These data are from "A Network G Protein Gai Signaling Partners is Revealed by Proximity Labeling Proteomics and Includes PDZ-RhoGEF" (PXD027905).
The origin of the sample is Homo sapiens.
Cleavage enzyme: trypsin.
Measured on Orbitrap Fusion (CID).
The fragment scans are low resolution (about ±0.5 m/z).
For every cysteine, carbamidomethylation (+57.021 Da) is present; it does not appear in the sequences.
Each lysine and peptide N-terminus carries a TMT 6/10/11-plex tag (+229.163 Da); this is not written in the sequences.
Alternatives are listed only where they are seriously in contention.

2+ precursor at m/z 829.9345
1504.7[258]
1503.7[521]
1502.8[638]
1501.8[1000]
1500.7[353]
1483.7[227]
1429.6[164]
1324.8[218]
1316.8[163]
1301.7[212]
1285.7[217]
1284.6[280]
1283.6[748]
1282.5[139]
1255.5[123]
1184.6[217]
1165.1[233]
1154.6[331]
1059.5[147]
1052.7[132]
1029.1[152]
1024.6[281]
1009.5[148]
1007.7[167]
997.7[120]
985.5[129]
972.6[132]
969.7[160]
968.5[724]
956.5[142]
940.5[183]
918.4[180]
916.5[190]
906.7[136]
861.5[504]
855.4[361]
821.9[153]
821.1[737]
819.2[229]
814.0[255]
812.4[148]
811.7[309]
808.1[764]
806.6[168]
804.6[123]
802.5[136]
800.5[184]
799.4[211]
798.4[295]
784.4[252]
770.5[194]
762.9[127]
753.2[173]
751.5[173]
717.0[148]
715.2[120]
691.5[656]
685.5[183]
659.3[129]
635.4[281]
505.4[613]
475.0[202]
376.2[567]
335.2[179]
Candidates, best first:
1. GSTCYGLWEK 99%
Modifications: only the fixed ones
Elemental formula: C69[13C]8H117N15[15N]2O21S
Precursor error: +0.3 ppm
Share of listed intensity explained: 40%
Bonds covered: 7 of 9
Protein: Bone morphogenetic protein receptor type-2 (BMPR2, Q13873)
Position in protein: 63-72
Protein's organism: Homo sapiens
Fragment assignments:
376.2 y1
505.4 y2
635.4 b4
691.5 y3
798.4 b5
804.6 y4
821.1 prec-H2O++
855.4 b6
861.5 y5
940.5 a7
968.5 b7
969.7 b7 13C
1024.6 y6
1154.6 b8
1184.6 y7
1283.6 b9
1284.6 b9 13C